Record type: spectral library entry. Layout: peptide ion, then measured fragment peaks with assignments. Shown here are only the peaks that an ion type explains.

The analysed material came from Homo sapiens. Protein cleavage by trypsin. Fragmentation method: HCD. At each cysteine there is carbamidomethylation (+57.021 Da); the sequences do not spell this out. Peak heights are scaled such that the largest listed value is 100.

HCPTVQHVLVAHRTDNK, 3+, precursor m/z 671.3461
1289.696 <6.89> y11; 1152.651 <13.75> y10; 1053.577 <48.14> y9; 940.489 <45.15> y8; 937.984 <27.30> y16++; 876.434 <6.72> b15++;
860.378 <6.38> b7; 857.969 <92.01> y15++; 849.465 <17.54> y15-H2O++ isotope; 848.964 <10.75> y15-H2O++; 841.427 <26.77> y7; 770.394 <17.50> y6;
723.323 <31.69> b6; 665.346 <15.86> parent-H2O+++; 645.356 <6.97> y11++; 625.662 <6.33> y16+++; 586.304 <6.37> b10++; 563.295 <7.54> internal-PTVQH;
536.770 <16.65> b9++; 480.228 <33.90> b8++; 430.694 <61.43> b7++; 298.096 <84.93> b2; 270.102 <9.97> a2; 261.155 <18.11> y2;
209.103 <77.00> internal-AH; 181.108 <15.09> internal-AH-CO; 147.113 <16.03> y1; 130.087 <8.00> y1-NH3; 129.102 <18.12> y1-H2O; 110.071 <100.00> imm(H);
101.071 <8.81> imm(Q)
Reliability: 0.99

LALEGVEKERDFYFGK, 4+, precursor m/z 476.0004
1061.498 <3.29> y8; 932.460 <2.52> y7; 858.928 <3.85> y14++; 802.389 <67.24> y13++; 793.383 <19.96> y13-H2O++; 737.868 <68.02> y12++;
729.348 <6.65> y12-NH3++; 728.857 <3.52> y12-H2O++; 709.356 <6.16> y11++; 659.823 <13.75> y10++; 650.820 <4.75> y10-H2O++; 596.973 <8.00> y15+++ isotope;
596.637 <6.37> y15+++; 595.302 <8.89> y9++; 572.957 <14.32> y14+++; 535.262 <3.48> y13+++; 531.254 <2.34> y8++; 514.265 <3.12> y4;
492.581 <5.36> y12+++ isotope; 492.247 <4.35> y12+++; 351.202 <13.96> y3; 300.157 <4.46> internal-LEG; 286.140 <2.42> internal-EGV; 243.133 <14.26> internal-LE;
229.118 <2.15> internal-VE; 215.139 <26.59> internal-LE-CO; 204.134 <21.73> y2; 201.123 <2.35> internal-VE-CO; 187.107 <2.87> y2-NH3; 187.071 <4.13> internal-EG;
186.122 <7.90> y2-H2O; 185.128 <39.26> b2; 157.133 <100.00> a2; 157.097 <2.37> internal-GV; 147.112 <13.31> y1; 136.076 <5.21> imm(Y);
130.086 <9.31> y1-NH3; 129.102 <30.22> y1-H2O; 120.081 <17.24> imm(F); 102.055 <7.94> imm(E)
Reliability: 0.99